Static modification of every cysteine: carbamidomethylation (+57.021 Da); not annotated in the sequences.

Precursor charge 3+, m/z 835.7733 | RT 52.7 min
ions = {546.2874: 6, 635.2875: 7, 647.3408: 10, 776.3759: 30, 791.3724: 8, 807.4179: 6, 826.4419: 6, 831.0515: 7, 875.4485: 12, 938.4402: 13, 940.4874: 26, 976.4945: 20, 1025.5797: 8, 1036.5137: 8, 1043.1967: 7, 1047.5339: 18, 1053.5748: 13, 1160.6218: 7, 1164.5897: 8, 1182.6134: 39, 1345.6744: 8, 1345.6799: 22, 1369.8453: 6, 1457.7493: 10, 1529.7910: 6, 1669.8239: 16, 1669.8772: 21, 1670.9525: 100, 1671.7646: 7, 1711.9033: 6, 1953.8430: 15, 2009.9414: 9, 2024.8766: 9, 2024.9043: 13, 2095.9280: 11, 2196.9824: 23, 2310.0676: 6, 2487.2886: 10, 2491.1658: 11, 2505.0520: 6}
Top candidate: IADRIEQNLEYLATVETIDNGK [99%]
Mods: none
Theoretical neutral mass: 2504.2758 Da
Precursor mass error: +8.9 ppm
Share of listed intensity explained: 40%
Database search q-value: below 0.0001
Stretches of unproven order: I1-Q7, I18-K22
What each peak is: 546.29 is y5 | 647.34 is y6 | 776.38 is y7 | 875.45 is y8 | 976.49 is y9 | 1047.53 is y10 | 1160.62 is y11 | 826.44 is b7 | 940.49 is b8 | 1053.57 is b9 | 1182.61 is b10 | 1345.67 is b11 | 1529.79 is b13 | 1164.59 is b10-H2O | 807.42 is b14-NH3²⁺ | 1711.90 is b15-H2O | 1025.58 is a9

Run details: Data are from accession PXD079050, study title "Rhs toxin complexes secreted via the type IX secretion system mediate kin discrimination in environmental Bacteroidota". The sample was obtained from Chryseobacterium nematophagum. Recorded for this sample: material: culture supernatant (secreted proteins); time: overnight culture; extract: TCA precipitation. Digest: trypsin. Acquired on timsTOF HT.